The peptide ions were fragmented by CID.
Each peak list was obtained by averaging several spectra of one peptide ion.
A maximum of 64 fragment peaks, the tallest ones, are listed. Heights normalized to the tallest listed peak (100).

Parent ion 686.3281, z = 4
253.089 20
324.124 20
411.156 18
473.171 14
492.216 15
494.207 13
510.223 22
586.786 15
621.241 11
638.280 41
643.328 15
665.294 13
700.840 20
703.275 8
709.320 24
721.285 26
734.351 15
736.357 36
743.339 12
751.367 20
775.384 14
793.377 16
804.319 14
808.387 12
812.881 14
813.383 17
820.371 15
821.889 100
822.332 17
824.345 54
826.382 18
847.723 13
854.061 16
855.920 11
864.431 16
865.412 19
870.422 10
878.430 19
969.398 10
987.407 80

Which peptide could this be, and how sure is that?
DHASVQINIGHLDANGLYDGHFTTF, 99%

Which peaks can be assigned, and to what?
709.320 (y6) | 824.345 (y7) | 987.407 (y8) | 494.207 (y8²⁺) | 253.089 (b2) | 324.124 (b3) | 411.156 (b4) | 510.223 (b5) | 638.280 (b6) | 751.367 (b7) | 865.412 (b8) | 586.786 (b11²⁺) | 643.328 (b12²⁺) | 700.840 (b13²⁺) | 736.357 (b14²⁺) | 793.377 (b15²⁺) | 821.889 (b16²⁺) | 878.430 (b17²⁺) | 743.339 (b21³⁺) | 969.398 (y8-H2O) | 492.216 (b5-H2O) | 812.881 (b16-H2O²⁺) | 473.171 (internal YDGH) | 813.383 (b16-H2O²⁺ isotope)

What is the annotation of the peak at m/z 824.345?
You are looking at y7 at m/z 824.345, which corresponds to the last 7 residues (DGHFTTF), charge 1+.

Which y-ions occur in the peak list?
y6, y7 and y8.

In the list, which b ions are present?
b2, b3, b4, b5, b6, b7, b8, b11, b12, b13, b14, b15, b16, b17 and b21.